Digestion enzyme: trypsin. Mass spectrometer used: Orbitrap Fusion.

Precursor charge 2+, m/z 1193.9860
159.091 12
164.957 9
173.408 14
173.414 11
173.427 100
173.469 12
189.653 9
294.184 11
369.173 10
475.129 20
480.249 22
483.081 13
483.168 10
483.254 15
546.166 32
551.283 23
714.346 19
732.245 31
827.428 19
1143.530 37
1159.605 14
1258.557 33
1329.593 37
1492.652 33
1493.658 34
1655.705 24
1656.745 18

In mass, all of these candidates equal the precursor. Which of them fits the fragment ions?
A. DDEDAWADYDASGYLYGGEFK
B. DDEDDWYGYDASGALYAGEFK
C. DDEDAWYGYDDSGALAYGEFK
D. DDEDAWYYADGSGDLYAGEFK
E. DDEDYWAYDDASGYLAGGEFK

Answer D: DDEDAWYYADGSGDLYAGEFK.

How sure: high
What each peak is:
* 159.091 = immonium W
* 294.184 = y2
* 475.129 = b4
* 480.249 = y4
* 546.166 = b5
* 551.283 = y5
* 714.346 = y6
* 732.245 = b6
* 827.428 = y7
* 1143.530 = y11
* 1258.557 = y12
* 1329.593 = y13
* 1492.652 = y14
* 1493.658 = y14 isotope
* 1655.705 = y15